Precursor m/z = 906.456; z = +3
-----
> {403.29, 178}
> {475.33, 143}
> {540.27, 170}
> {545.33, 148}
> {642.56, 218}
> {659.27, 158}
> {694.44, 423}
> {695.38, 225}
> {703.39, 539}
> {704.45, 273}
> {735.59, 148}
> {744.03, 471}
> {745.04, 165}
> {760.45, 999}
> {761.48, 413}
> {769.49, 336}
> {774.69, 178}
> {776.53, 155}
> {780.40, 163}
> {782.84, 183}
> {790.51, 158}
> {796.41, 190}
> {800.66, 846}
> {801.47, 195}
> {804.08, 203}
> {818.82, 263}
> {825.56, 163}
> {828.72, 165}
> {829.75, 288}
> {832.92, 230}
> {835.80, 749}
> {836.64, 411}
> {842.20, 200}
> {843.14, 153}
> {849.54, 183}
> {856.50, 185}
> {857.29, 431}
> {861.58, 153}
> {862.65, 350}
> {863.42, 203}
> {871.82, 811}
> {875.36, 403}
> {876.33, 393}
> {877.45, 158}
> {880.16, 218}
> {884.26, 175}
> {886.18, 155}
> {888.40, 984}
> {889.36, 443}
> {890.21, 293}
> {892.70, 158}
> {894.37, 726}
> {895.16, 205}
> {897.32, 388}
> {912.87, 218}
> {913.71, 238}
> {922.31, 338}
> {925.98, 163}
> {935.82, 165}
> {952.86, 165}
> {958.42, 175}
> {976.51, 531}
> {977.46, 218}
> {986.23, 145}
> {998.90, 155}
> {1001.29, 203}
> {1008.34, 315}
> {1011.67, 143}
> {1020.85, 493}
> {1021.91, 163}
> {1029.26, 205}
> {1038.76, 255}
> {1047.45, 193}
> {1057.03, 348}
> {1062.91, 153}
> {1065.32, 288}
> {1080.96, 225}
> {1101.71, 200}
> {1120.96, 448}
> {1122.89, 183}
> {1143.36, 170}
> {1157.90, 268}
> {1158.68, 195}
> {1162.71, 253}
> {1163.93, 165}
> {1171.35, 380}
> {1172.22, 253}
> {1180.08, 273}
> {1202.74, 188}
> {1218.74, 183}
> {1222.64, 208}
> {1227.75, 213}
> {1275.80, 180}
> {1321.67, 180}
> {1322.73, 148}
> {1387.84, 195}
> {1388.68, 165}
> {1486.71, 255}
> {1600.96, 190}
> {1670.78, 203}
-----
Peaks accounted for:
* 475.33 = y4
* 703.39 = y6
* 760.45 = y7
* 875.36 = y8
* 976.51 = y9
* 1047.45 = y10
* 1180.08 = y24++
* 659.27 = b7
* 1387.84 = b14
* 694.44 = b14++
* 1486.71 = b15
* 744.03 = b15++
* 800.66 = b16++
* 1670.78 = b17
* 835.80 = b17++
* 871.82 = b18++
* 922.31 = b19++
* 1008.34 = b21++
* 1157.90 = b24++
* 769.49 = b8-H2O
* 862.65 = b18-H2O++
* 704.45 = y6 M+1
* 761.48 = y7 M+1
* 977.46 = y9 M+1
* 1388.68 = b14 M+1
Peptide matches: {"NMITGAAQMDGAIIVIAATDGPMAQTR": "90%"}
Modified residues: none
Theoretical neutral mass: 2716.3346 Da
Order not fixed by the main ion series: N1-I3, T4-A7, Q8-I14, P22-M23, Q25-R27

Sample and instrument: The proteins were cleaved with trypsin. Fragments were measured at unit resolution, so match them within 0.5 m/z.